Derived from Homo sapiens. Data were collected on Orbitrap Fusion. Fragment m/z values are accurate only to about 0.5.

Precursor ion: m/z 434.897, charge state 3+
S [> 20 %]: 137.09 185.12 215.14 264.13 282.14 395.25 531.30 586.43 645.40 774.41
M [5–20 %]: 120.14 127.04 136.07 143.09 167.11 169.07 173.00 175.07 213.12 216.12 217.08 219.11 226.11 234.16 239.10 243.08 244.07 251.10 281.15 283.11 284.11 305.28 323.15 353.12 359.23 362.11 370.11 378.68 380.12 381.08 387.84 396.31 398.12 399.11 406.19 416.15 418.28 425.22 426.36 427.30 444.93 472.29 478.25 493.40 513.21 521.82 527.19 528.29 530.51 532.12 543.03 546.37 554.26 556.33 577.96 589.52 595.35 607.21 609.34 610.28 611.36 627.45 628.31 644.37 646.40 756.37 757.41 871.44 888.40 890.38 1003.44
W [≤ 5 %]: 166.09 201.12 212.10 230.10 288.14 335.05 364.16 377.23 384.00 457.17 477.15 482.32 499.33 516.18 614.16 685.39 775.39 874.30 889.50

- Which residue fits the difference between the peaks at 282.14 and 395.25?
  Between the peaks lies a gap of 113.11, matching leucine or isoleucine (L/I), for which the residue mass is 113.08.

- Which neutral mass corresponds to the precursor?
  It comes to 1301.669 Da, via (m/z − 1.00728) × 3.

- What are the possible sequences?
  IEGDNENK(+8)LPR(+10)
Assignment confidence: 0.99

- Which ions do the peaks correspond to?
  y1-H2O: 167.11
y1: 185.12
a2: 215.14
b2: 243.08
y2-H2O: 264.13
y2: 282.14
y5²⁺: 323.15
y3-H2O: 377.23
y6²⁺: 387.84
y3: 395.25
y3 iso1: 396.31
y7²⁺: 444.93
y8-H2O²⁺: 493.40
y9-H2O²⁺: 521.82
y4: 531.30
y4 iso1: 532.12
y10-H2O²⁺: 586.43
y10²⁺: 595.35
y5-NH3: 628.31
y5: 645.40
y5 iso1: 646.40
y6-H2O: 756.37
y6: 774.41
y6 iso1: 775.39
y7: 888.40
y7 iso1: 889.50
b8-H2O: 890.38

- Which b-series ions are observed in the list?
  b2.

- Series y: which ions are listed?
  y1, y2, y3, y4, y5, y6, y7 and y10.